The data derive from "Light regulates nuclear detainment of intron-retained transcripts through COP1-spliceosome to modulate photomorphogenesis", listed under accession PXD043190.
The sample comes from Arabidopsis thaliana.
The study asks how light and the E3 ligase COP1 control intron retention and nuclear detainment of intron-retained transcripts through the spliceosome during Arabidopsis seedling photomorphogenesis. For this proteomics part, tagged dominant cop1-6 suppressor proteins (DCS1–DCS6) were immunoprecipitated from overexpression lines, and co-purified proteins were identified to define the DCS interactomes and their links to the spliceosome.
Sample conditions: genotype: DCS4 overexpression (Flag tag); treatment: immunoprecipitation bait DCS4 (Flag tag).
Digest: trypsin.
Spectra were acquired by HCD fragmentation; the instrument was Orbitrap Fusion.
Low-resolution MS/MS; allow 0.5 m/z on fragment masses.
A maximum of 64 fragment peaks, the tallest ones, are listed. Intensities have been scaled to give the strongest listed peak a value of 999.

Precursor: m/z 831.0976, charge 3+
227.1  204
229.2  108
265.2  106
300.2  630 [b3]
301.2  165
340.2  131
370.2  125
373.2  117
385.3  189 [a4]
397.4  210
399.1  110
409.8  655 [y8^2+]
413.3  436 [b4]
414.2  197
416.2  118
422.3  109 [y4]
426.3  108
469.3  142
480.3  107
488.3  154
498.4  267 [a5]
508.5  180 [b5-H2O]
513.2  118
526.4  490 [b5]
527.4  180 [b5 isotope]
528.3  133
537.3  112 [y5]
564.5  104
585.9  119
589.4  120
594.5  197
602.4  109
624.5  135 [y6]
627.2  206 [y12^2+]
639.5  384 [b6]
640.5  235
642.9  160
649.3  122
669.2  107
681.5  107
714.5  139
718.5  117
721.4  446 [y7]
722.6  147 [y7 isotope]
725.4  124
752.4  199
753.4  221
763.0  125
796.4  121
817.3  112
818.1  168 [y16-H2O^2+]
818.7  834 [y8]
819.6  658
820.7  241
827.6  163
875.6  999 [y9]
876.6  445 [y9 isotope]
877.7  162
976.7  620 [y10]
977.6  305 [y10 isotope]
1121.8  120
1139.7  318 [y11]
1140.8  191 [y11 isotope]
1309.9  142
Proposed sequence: ADLLILLSDVEGLYTGPPSDSTSK (high)
Precursor error: -1.3 ppm | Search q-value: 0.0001 | Order taken from the database: A1-L3, L7-G12, S21-K24